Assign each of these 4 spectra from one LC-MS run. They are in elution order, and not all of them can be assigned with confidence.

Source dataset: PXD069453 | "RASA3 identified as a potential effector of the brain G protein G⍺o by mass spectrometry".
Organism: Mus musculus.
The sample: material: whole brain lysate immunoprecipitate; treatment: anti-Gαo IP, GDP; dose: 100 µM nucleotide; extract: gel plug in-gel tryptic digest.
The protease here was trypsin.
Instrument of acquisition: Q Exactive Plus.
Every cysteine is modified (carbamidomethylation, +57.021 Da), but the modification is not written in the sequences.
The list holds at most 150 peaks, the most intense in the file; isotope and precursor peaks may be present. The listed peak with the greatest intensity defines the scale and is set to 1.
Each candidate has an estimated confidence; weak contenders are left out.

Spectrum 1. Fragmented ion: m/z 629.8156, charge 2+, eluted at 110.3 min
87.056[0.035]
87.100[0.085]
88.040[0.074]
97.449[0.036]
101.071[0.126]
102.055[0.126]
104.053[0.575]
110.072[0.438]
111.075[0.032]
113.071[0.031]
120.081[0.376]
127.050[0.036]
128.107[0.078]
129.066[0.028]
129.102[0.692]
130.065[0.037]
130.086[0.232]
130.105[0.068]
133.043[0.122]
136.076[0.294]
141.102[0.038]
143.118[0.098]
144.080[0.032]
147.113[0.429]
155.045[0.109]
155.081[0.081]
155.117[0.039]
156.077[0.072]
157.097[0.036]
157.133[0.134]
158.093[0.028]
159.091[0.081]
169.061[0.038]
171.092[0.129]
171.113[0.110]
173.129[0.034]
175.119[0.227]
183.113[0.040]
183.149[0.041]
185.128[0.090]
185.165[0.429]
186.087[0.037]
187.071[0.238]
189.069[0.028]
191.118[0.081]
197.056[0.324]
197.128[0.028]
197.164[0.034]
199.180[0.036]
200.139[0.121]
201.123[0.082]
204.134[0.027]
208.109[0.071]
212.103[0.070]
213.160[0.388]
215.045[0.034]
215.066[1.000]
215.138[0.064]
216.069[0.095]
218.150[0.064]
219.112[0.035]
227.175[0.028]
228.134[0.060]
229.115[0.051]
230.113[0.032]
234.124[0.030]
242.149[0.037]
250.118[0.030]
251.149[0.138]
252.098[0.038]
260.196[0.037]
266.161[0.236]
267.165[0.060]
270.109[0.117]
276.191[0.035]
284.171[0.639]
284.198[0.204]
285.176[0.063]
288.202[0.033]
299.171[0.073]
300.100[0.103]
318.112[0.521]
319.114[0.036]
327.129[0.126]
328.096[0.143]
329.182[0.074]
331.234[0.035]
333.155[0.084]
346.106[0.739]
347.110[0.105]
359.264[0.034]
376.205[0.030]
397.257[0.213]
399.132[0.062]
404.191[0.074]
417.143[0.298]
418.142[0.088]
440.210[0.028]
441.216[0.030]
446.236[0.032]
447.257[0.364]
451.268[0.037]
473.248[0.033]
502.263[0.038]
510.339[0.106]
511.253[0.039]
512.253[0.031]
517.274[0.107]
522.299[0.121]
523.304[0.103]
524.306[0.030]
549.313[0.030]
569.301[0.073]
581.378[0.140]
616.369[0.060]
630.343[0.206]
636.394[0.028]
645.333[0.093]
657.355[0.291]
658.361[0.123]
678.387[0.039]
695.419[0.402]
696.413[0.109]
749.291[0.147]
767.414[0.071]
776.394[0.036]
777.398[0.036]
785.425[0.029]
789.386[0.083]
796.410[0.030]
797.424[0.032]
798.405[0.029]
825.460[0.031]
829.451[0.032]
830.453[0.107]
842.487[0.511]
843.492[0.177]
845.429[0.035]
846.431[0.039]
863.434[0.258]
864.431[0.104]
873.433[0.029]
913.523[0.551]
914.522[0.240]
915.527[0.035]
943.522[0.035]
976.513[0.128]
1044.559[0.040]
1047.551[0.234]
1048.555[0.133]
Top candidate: (+42.01)-DGMAFNALIHK
Est. probability: 60%
Close rivals: none
Peaks accounted for:
m/z 87.056: imm(N)
m/z 88.040: imm(D)
m/z 104.053: imm(M)
m/z 110.072: imm(H)
m/z 111.075: imm(H) 13C
m/z 120.081: imm(F)
m/z 129.102: y1-H2O
m/z 130.086: y1-NH3
m/z 130.105: y1-H2O 13C
m/z 147.113: y1
m/z 157.133: int AL-CO
m/z 158.093: int NA-CO
m/z 185.128: int AL
m/z 186.087: int NA
m/z 187.071: a2
m/z 189.069: int GM
m/z 191.118: int AF-CO
m/z 197.056: b2-H2O
m/z 199.180: int LI-CO
m/z 215.066: b2
m/z 216.069: b2 13C
m/z 219.112: int AF
m/z 227.175: int LI
m/z 251.149: int IH
m/z 266.161: y2-H2O
m/z 267.165: y2-H2O 13C
m/z 284.171: y2
m/z 285.176: y2 13C
m/z 299.171: int NAL
m/z 318.112: a3
m/z 319.114: a3 13C
m/z 328.096: b3-H2O
m/z 333.155: int AFN
m/z 346.106: b3
m/z 347.110: b3 13C
m/z 397.257: y3
m/z 399.132: b4-H2O
m/z 404.191: int AFNA
m/z 417.143: b4
m/z 446.236: int FNAL
m/z 510.339: y4
m/z 581.378: y5
m/z 678.387: y6-NH3
m/z 695.419: y6
m/z 749.291: b7
m/z 825.460: y7-NH3
m/z 842.487: y7
m/z 843.492: y7 13C
m/z 913.523: y8
m/z 914.522: y8 13C
m/z 915.527: y8 13C2
m/z 1044.559: y9

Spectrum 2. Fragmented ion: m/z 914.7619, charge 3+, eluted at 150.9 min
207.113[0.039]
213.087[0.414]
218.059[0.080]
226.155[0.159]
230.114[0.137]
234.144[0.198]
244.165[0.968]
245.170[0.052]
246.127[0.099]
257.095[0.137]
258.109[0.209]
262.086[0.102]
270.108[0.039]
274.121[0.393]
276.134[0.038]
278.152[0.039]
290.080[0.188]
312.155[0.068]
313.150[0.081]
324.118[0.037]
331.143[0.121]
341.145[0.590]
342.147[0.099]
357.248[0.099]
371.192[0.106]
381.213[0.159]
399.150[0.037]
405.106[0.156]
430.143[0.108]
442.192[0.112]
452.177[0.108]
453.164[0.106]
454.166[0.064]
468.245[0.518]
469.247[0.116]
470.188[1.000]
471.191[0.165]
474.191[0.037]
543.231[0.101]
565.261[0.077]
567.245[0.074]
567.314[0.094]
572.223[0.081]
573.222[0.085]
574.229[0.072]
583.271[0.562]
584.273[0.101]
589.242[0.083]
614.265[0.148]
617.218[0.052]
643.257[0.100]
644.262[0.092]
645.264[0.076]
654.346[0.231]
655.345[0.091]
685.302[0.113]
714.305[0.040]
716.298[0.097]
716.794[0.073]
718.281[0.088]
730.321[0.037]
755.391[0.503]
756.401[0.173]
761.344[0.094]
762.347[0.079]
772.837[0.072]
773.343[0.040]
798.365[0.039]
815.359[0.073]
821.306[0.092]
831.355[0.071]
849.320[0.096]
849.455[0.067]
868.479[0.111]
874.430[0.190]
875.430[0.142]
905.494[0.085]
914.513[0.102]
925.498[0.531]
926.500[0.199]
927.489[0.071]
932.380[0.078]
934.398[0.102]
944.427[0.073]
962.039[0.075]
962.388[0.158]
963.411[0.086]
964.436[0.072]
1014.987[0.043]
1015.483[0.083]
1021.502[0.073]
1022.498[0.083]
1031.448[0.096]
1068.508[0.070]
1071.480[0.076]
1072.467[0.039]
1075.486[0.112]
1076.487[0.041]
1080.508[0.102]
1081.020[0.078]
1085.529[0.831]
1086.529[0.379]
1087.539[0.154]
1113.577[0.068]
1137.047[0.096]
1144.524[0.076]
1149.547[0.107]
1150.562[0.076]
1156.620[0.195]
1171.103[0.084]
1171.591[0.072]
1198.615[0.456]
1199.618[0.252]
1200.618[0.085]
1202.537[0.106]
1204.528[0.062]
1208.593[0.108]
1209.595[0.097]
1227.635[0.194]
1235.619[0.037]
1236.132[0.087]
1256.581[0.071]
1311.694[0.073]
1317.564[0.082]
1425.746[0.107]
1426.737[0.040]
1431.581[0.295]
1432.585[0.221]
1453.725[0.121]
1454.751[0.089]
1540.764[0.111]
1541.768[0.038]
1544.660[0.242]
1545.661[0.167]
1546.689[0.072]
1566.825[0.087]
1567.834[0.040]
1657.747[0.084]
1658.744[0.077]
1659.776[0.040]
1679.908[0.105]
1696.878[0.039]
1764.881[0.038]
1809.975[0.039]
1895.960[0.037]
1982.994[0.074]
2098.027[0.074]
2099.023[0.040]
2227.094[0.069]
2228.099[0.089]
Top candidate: (+26.02)-ADQELMTYSHDNIICGITSVSFSK
Est. probability: 80%
Close rivals: none
Peaks accounted for:
m/z 213.087: b2
m/z 218.059: int CG
m/z 230.114: int QE-CO
m/z 234.144: y2
m/z 246.127: int IC-CO
m/z 258.109: int QE
m/z 274.121: int IC
m/z 313.150: a3
m/z 324.118: b3-NH3
m/z 331.143: int ICG
m/z 341.145: b3
m/z 342.147: b3 13C
m/z 371.192: int QEL
m/z 381.213: y3
m/z 442.192: a4
m/z 452.177: b4-H2O
m/z 453.164: b4-NH3
m/z 454.166: int SHDN
m/z 468.245: y4
m/z 469.247: y4 13C
m/z 470.188: b4
m/z 471.191: b4 13C
m/z 565.261: b5-H2O
m/z 567.314: y5
m/z 583.271: b5
m/z 584.273: b5 13C
m/z 654.346: y6
m/z 655.345: y6 13C
m/z 716.298: b12++
m/z 716.794: b12++ 13C
m/z 755.391: y7
m/z 756.401: y7 13C
m/z 772.837: b13++
m/z 773.343: b13++ 13C
m/z 815.359: b7
m/z 868.479: y8
m/z 925.498: y9
m/z 926.500: y9 13C
m/z 1014.987: y18++
m/z 1015.483: y18++ 13C
m/z 1068.508: y10-NH3
m/z 1080.508: y19++
m/z 1085.529: y10
m/z 1086.529: y10 13C
m/z 1087.539: y10 13C2
m/z 1137.047: y20++
m/z 1198.615: y11
m/z 1199.618: y11 13C
m/z 1200.618: y11 13C2
m/z 1311.694: y12
m/z 1425.746: y13
m/z 1426.737: y13 13C
m/z 1431.581: b12
m/z 1432.585: b12 13C
m/z 1540.764: y14
m/z 1541.768: y14 13C
m/z 1544.660: b13
m/z 1545.661: b13 13C
m/z 1657.747: b14
m/z 1658.744: b14 13C

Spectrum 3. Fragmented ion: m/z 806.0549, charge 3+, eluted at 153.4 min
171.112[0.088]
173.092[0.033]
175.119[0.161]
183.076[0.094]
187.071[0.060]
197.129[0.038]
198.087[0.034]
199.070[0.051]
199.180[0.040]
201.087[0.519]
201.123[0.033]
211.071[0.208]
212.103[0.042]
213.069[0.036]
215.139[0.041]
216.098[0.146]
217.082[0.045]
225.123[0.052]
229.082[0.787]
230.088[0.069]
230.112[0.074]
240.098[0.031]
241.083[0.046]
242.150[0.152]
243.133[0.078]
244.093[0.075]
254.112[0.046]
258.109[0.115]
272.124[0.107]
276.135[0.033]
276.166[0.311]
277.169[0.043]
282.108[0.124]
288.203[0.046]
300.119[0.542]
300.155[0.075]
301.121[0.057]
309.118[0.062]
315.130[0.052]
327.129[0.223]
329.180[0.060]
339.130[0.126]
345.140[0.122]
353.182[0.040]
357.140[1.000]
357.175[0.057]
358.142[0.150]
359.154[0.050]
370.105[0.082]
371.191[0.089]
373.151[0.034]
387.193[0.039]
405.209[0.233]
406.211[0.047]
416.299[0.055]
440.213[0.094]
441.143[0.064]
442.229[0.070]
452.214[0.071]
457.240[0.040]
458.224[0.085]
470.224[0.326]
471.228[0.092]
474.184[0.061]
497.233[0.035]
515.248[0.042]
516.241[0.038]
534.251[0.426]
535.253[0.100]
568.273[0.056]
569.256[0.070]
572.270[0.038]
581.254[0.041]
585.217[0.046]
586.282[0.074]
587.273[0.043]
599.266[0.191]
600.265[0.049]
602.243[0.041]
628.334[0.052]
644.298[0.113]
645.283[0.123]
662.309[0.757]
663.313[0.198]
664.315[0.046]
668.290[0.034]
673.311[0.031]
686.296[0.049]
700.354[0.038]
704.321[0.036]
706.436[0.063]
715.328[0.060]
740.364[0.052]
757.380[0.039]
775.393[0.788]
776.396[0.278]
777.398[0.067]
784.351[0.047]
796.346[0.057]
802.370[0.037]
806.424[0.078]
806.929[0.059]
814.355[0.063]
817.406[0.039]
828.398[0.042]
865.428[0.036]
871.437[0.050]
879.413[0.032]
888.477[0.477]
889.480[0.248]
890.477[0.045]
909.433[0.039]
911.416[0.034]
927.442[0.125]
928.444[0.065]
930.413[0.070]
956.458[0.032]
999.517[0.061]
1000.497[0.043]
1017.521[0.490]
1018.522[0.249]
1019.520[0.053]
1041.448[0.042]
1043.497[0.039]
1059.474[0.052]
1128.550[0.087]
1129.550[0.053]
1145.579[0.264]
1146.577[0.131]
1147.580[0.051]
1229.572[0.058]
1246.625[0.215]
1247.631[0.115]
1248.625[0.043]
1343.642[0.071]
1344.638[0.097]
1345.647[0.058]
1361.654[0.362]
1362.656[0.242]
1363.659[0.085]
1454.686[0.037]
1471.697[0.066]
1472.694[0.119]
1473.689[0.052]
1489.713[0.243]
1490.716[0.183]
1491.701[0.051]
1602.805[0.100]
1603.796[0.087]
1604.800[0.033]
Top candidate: (+42.01)-DAAGLESQLQDTQELLQEETR
Est. probability: 65%
Close rivals: none
Peaks accounted for:
m/z 171.112: int GL
m/z 175.119: y1
m/z 198.087: int SQ-H2O
m/z 199.070: int ES-H2O
m/z 201.087: a2
m/z 211.071: b2-H2O
m/z 212.103: int TQ-H2O
m/z 215.139: int LE-CO
m/z 216.098: int SQ
m/z 217.082: int ES
m/z 225.123: int LE-H2O
m/z 229.082: b2
m/z 230.112: int TQ
m/z 240.098: int QE-H2O
m/z 242.150: int QL
m/z 243.133: int LE
m/z 244.093: int QD
m/z 258.109: int QE
m/z 272.124: a3
m/z 276.166: y2
m/z 277.169: y2 13C
m/z 282.108: b3-H2O
m/z 300.119: b3
m/z 300.155: int GLE
m/z 301.121: b3 13C
m/z 327.129: int ESQ-H2O
m/z 329.180: int SQL
m/z 339.130: b4-H2O
m/z 345.140: int ESQ
m/z 353.182: int QEL-H2O
m/z 357.140: b4
m/z 357.175: int LQD
m/z 358.142: b4 13C
m/z 359.154: int TQE
m/z 371.191: int QEL
m/z 405.209: y3
m/z 406.211: y3 13C
m/z 442.229: a5
m/z 452.214: b5-H2O
m/z 457.240: int SQLQ
m/z 458.224: int LESQ
m/z 470.224: b5
m/z 471.228: b5 13C
m/z 474.184: int DTQE
m/z 516.241: y4-H2O
m/z 534.251: y4
m/z 535.253: y4 13C
m/z 581.254: b6-H2O
m/z 599.266: b6
m/z 600.265: b6 13C
m/z 644.298: y5-H2O
m/z 645.283: y5-NH3
m/z 662.309: y5
m/z 663.313: y5 13C
m/z 664.315: y5 13C2
m/z 668.290: b7-H2O
m/z 686.296: b7
m/z 757.380: y6-H2O
m/z 775.393: y6
m/z 776.396: y6 13C
m/z 777.398: y6 13C2
m/z 796.346: b8-H2O
m/z 814.355: b8
m/z 888.477: y7
m/z 889.480: y7 13C
m/z 890.477: y7 13C2
m/z 927.442: b9
m/z 928.444: b9 13C
m/z 999.517: y8-H2O
m/z 1000.497: y8-NH3
m/z 1017.521: y8
m/z 1018.522: y8 13C
m/z 1019.520: y8 13C2
m/z 1128.550: y9-NH3
m/z 1129.550: y9-NH3 13C
m/z 1145.579: y9
m/z 1146.577: y9 13C
m/z 1147.580: y9 13C2
m/z 1246.625: y10
m/z 1247.631: y10 13C
m/z 1248.625: y10 13C2
m/z 1343.642: y11-H2O
m/z 1344.638: y11-NH3
m/z 1345.647: y11-NH3 13C
m/z 1361.654: y11
m/z 1362.656: y11 13C
m/z 1363.659: y11 13C2
m/z 1471.697: y12-H2O
m/z 1472.694: y12-NH3
m/z 1473.689: y12-NH3 13C
m/z 1489.713: y12
m/z 1490.716: y12 13C
m/z 1602.805: y13
m/z 1603.796: y13 13C
m/z 1604.800: y13 13C2

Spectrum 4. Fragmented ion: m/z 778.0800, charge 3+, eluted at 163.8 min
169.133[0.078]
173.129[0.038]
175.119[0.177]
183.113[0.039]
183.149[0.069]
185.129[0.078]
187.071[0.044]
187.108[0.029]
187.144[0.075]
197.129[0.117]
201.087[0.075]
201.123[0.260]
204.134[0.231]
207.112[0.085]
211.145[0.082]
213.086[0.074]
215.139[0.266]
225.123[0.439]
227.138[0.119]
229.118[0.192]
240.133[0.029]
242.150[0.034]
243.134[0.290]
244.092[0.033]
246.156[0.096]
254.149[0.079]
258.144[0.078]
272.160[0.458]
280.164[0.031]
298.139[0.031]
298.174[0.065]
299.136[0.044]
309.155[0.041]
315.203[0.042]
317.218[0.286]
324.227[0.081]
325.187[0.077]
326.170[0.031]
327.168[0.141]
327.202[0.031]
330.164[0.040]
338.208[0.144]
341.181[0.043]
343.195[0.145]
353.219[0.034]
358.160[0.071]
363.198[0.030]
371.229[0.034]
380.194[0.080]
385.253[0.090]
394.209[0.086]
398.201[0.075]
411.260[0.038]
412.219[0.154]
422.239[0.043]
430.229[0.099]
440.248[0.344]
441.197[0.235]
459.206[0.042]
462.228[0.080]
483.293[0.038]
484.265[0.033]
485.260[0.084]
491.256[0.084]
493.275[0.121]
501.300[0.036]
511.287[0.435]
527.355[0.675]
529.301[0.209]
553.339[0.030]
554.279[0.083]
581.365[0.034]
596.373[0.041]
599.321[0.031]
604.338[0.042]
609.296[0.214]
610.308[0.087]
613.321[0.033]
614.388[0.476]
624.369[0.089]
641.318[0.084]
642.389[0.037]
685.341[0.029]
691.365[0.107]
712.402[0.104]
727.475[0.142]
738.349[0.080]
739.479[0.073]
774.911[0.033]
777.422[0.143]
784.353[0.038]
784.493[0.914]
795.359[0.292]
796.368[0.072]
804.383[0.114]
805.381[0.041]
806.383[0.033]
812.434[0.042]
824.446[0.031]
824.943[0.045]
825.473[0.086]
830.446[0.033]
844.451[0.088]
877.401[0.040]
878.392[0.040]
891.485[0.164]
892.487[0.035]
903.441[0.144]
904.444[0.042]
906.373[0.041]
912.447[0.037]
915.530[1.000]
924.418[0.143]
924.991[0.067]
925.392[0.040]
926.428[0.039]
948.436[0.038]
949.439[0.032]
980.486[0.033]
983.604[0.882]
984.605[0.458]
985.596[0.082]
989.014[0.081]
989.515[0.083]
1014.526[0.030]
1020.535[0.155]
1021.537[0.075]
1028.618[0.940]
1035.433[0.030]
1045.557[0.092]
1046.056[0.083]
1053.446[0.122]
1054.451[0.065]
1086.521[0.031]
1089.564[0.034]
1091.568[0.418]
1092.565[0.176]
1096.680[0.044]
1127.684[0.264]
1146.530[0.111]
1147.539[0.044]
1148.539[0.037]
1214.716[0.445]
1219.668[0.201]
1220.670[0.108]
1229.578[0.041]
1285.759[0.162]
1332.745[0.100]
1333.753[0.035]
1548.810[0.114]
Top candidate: (+42.01)-LSLEAEVSELKAELSSLQTSR
Est. probability: 90%
Close rivals: none
Peaks accounted for:
m/z 175.119: y1
m/z 215.139: a2
m/z 225.123: b2-H2O
m/z 243.134: b2
m/z 338.208: b3-H2O
m/z 363.198: y3
m/z 485.260: b4
m/z 491.256: y4
m/z 604.338: y5
m/z 685.341: b6
m/z 691.365: y6
m/z 774.911: y14++
m/z 812.434: b15-H2O++
m/z 824.446: y15++
m/z 824.943: y15++ 13C
m/z 891.485: y8
m/z 892.487: y8 13C
m/z 980.486: y18-NH3++
m/z 989.014: y18++
m/z 989.515: y18++ 13C
m/z 1020.535: y9
m/z 1021.537: y9 13C
m/z 1045.557: y19++
m/z 1046.056: y19++ 13C
m/z 1091.568: y10
m/z 1092.565: y10 13C
m/z 1219.668: y11
m/z 1220.670: y11 13C
m/z 1332.745: y12
m/z 1333.753: y12 13C
m/z 1548.810: y14